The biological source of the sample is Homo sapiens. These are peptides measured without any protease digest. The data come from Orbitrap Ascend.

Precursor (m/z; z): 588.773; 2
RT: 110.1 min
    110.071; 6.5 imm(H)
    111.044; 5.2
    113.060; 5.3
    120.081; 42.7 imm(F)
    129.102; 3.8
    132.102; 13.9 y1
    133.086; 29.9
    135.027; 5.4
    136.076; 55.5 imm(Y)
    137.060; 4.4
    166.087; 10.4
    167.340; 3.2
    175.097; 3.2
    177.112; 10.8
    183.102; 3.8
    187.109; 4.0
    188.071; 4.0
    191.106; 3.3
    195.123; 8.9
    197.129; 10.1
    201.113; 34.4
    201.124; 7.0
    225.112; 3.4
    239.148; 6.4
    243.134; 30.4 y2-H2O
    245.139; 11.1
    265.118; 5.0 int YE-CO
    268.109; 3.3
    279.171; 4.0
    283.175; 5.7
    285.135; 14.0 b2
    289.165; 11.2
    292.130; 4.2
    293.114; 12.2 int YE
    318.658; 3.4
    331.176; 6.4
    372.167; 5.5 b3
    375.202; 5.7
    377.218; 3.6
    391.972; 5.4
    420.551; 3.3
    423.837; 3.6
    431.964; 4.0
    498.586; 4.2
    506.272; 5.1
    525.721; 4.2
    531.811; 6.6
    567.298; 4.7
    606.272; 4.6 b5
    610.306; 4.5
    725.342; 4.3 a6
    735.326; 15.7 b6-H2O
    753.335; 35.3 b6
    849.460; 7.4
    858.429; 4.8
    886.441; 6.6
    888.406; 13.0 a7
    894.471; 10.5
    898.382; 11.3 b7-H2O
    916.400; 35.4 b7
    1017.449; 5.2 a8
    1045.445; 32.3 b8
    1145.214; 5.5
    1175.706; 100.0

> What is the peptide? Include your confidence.
FHSFSFYEL [very high]